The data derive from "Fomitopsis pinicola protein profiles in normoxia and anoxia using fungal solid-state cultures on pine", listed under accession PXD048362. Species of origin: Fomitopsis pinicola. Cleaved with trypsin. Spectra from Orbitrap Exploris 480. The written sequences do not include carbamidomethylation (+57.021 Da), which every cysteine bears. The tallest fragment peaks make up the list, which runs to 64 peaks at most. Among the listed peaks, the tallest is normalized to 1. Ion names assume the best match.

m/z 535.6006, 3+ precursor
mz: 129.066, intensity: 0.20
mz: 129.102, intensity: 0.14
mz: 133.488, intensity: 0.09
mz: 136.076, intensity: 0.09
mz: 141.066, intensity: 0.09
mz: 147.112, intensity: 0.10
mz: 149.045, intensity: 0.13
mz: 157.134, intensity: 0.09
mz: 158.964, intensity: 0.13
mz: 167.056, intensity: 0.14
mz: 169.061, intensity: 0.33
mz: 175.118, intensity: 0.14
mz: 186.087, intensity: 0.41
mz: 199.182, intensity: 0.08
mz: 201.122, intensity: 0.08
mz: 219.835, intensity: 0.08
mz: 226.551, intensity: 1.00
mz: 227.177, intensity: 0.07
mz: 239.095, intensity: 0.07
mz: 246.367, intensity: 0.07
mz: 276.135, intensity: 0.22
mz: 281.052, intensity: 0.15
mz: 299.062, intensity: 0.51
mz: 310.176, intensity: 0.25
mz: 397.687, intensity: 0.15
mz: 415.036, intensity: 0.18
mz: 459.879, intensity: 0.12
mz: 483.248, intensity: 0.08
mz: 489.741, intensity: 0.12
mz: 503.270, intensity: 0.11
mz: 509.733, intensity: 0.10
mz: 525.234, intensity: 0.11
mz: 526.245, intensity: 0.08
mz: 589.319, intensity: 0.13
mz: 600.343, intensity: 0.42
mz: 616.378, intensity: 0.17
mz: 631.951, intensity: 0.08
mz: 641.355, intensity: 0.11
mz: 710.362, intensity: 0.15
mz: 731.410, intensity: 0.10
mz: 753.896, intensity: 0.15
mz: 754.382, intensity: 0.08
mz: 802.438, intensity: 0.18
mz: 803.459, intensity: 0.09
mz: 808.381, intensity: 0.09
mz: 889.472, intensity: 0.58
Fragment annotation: y1 = 147.112; y5 = 616.378; y6 = 731.410; y7 = 802.438; y8 = 889.472; y14^2+ = 710.362; b2 = 186.087; y1-H2O = 129.102; b2-NH3 = 169.061
Top hit: GQAGDSSISADAIREK
Match confidence: 90%
PTMs: none; Molecular formula: C64H109N21O27; Monoisotopic mass: 1603.7802 Da; Cleavages seen: 6 of 15